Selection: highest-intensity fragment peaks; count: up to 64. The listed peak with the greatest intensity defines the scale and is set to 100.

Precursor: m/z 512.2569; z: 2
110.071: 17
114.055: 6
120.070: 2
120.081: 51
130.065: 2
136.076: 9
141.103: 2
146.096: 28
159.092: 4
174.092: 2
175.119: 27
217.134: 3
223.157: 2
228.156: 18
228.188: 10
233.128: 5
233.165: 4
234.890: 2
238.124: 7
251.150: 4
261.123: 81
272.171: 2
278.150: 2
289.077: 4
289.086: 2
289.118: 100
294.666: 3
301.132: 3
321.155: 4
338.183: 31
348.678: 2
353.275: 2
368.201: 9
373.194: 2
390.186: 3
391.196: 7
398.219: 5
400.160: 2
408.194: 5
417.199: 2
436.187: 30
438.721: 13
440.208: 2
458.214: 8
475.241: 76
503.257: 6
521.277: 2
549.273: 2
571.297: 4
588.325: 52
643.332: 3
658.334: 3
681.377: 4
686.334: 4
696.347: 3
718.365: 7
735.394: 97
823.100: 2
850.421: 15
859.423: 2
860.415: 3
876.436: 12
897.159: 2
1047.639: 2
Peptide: [+26.0157]-FDFLHYR - 0.80 or another sequence or form - 0.20
Measured neutral mass: 1022.499 Da
Peak assignments: 289.118 (b(2)), 735.394 (y(5)), 261.123 (a(2)), 475.241 (y(3)), 588.325 (y(4)), 120.081 (imm. F), 338.183 (y(2)), 436.187 (b(3)), 146.096 (a(1)), 175.119 (y(1)), 110.071 (imm. H), 850.421 (y(6)), 368.201 (y(5)²⁺), 136.076 (imm. Y), 458.214 (y(3)-NH3), 718.365 (y(5)-NH3), 398.219 (FLH internal), 408.194 (a(3)), 686.334 (b(5)), 571.297 (y(4)-NH3), 251.150 (LH internal), 321.155 (y(2)-NH3), 294.666 (y(4)²⁺), 301.132 (HY internal), 658.334 (a(5)), 549.273 (b(4)), 174.092 (b(1)), 223.157 (LH-CO internal), 417.199 (y(6)-NH3²⁺), 521.277 (a(4))

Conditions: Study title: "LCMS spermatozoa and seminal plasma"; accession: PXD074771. Organism: Equus caballus. Conditions of this sample: material: spermatozoa (semen pellet). Proteins were proteolysed with trypsin. Which instrument and fragmentation? Q Exactive HF and HCD.